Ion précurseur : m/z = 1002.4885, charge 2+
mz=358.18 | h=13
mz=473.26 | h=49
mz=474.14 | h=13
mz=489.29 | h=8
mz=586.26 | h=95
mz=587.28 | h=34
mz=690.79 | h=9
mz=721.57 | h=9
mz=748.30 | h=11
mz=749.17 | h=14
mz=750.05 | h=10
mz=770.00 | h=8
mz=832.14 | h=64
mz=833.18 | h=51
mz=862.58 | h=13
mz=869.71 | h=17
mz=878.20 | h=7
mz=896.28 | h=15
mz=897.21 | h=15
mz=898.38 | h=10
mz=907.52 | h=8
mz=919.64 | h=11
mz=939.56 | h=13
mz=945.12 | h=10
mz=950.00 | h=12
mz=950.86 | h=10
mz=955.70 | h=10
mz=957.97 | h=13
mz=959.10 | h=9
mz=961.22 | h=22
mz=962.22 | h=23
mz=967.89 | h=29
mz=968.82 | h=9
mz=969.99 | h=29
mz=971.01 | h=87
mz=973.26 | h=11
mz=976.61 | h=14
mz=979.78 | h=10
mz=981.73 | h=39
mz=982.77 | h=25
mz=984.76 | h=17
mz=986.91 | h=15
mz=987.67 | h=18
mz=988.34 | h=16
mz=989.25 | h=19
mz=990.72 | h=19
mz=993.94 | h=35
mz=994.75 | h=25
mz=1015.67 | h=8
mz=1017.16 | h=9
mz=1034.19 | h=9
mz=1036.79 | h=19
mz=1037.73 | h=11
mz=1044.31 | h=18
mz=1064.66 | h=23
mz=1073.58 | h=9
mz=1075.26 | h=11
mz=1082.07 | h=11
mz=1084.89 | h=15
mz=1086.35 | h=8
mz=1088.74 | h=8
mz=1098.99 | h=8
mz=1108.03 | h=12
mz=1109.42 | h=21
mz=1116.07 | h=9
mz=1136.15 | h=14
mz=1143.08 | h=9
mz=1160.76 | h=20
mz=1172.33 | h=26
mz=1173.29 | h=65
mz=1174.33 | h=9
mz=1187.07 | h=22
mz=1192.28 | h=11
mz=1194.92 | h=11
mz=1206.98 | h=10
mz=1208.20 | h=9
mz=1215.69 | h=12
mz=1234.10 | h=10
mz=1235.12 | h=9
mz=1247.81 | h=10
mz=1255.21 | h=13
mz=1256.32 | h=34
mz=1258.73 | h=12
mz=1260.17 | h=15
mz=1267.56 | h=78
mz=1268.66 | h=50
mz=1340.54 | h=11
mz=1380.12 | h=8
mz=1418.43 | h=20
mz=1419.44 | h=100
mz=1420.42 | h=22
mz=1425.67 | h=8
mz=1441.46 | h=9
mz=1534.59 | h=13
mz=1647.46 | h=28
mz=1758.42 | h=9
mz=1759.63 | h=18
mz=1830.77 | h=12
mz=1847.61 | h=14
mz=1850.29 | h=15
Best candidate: [TMT6plex]-QLDYFFEPASAMEAR (very likely)
Modified residues: a TMT 6/10/11-plex tag on the N-terminus; Mass error: -1.8 ppm; Matched intensity: 17%; Bonds covered: 7 of 14; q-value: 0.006
Explained peaks:
358.18  b1
586.26  b3
587.28  b3 isotope
749.17  b4
832.14  y8
878.20  b5-H2O
896.28  b5
961.22  y9
1172.33  b7
1255.21  y11
1340.54  b9
1418.43  y12

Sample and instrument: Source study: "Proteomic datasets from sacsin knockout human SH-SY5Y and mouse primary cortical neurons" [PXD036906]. Sample: Mus musculus. The peptides come from proteins digested with trypsin. Fragmentation was carried out by CID. MS2 resolution: low (0.5 m/z tolerance).